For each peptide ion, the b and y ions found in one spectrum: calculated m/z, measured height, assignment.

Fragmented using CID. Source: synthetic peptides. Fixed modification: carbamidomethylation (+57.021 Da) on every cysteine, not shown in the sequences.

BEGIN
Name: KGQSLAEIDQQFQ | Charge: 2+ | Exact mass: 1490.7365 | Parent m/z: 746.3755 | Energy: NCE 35
294.145 / 310 y2
314.182 / 40 b3
401.214 / 30 b4
422.203 / 110 y3
514.298 / 180 b5
535.777 / 30 b10^2+
550.262 / 110 y4
585.336 / 350 b6
599.807 / 210 b11^2+
665.289 / 649 y5
673.341 / 699 b12^2+
714.378 / 460 b7
778.373 / 240 y6
827.462 / 999 b8
907.416 / 250 y7
942.489 / 320 b9
978.453 / 220 y8
1070.548 / 300 b10
1091.537 / 50 y9
1178.569 / 40 y10
1198.606 / 739 b11
1306.627 / 10 y11
1345.675 / 549 b12
END

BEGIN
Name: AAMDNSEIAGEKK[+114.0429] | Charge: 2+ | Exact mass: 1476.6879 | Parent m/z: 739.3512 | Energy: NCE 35
261.156 / 170 y1
274.122 / 10 b3
389.251 / 330 y2
488.259 / 10 y8^2+
503.192 / 50 b5
518.293 / 100 y3
545.280 / 80 y9^2+
575.315 / 869 y4
590.224 / 60 b6
602.794 / 150 y10^2+
609.277 / 20 b12^2+
646.352 / 999 y5
668.314 / 609 y11^2+
703.833 / 120 y12^2+
719.266 / 70 b7
759.436 / 440 y6
832.351 / 180 b8
888.479 / 220 y7
903.388 / 150 b9
960.409 / 40 b10
975.511 / 270 y8
1089.553 / 350 y9
1204.580 / 170 y10
1217.547 / 90 b12
1335.621 / 30 y11
END

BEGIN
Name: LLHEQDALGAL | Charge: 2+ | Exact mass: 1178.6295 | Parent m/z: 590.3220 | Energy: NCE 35
203.139 / 30 y2
260.160 / 60 y3
364.234 / 20 b3
373.245 / 50 y4
444.282 / 30 y5
460.745 / 30 b8^2+
477.238 / 30 y9^2+
489.256 / 120 b9^2+
493.277 / 30 b4
524.775 / 999 b10^2+
533.780 / 90 y10^2+
559.309 / 50 y6
621.336 / 30 b5
687.367 / 10 y7
736.362 / 20 b6
807.400 / 100 b7
816.410 / 10 y8
920.484 / 310 b8
953.469 / 30 y9
977.505 / 110 b9
1048.542 / 130 b10
END

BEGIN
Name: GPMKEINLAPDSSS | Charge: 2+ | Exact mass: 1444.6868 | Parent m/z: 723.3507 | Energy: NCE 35
414.217 / 10 b4
492.194 / 809 y5
543.260 / 10 b5
563.231 / 490 y6
583.797 / 10 b11^2+
627.313 / 40 b12^2+
656.344 / 160 b6
670.829 / 80 b13^2+
676.315 / 50 y7
770.387 / 80 b7
790.358 / 100 y8
883.471 / 609 b8
903.442 / 10 y9
954.508 / 999 b9
1032.484 / 10 y10
1160.579 / 10 y11
1166.587 / 30 b11
END

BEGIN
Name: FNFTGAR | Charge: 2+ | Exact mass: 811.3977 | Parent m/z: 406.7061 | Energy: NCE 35
175.119 / 50 y1
246.156 / 30 y2
262.119 / 609 b2
276.150 / 20 y5^2+
303.178 / 300 y3
510.235 / 60 b4
551.294 / 999 y5
665.337 / 80 y6
END

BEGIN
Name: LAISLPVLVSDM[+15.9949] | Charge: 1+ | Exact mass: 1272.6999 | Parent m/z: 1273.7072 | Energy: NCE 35
467.181 / 10 y4
498.329 / 40 b5
580.265 / 100 y5
694.450 / 60 b7
776.386 / 999 y7
807.534 / 50 b8
889.470 / 200 y8
906.602 / 160 b9
976.502 / 150 y9
993.634 / 40 b10
1089.586 / 130 y10
1108.661 / 220 b11
1160.623 / 20 y11
END

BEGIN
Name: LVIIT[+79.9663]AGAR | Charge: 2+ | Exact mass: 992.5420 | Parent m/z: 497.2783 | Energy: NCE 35
175.119 / 20 y1
187.611 / 120 y4^2+
213.160 / 430 b2
246.156 / 30 y2
303.178 / 190 y3
326.244 / 190 b3
374.215 / 100 y4
391.202 / 559 y7^2+
439.328 / 90 b4
440.736 / 60 y8^2+
555.229 / 220 y5
668.313 / 380 y6
691.379 / 30 b6
748.400 / 10 b7
781.397 / 999 y7
880.465 / 10 y8
END

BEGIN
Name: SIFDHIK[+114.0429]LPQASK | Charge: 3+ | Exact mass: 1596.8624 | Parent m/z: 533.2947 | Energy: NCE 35
201.123 / 70 b2
265.650 / 10 y5^2+
443.261 / 30 y7^2+
478.253 / 50 b7^2+
499.803 / 10 y8^2+
568.333 / 30 y9^2+
600.278 / 10 b5
625.846 / 60 y10^2+
643.377 / 40 y6
647.351 / 10 b10^2+
699.380 / 999 y11^2+
713.362 / 20 b6
755.922 / 20 y12^2+
END

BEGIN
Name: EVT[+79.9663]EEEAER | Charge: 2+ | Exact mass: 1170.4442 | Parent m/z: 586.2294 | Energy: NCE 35
175.119 / 130 y1
229.118 / 70 b2
304.162 / 400 y2
375.199 / 789 y3
410.132 / 40 b3
472.174 / 80 y7^2+
504.241 / 959 y4
539.175 / 70 b4
633.284 / 999 y5
668.217 / 50 b5
762.326 / 190 y6
797.260 / 40 b6
868.297 / 20 b7
943.340 / 270 y7
997.340 / 30 b8
END

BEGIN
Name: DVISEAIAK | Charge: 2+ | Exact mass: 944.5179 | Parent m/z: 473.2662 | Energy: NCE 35
215.103 / 340 b2
218.150 / 30 y2
328.187 / 160 b3
331.234 / 20 y3
366.219 / 90 y7^2+
402.271 / 20 y4
415.219 / 30 b4
531.314 / 50 y5
615.298 / 20 b6
618.346 / 490 y6
728.383 / 40 b7
731.430 / 999 y7
799.420 / 30 b8
END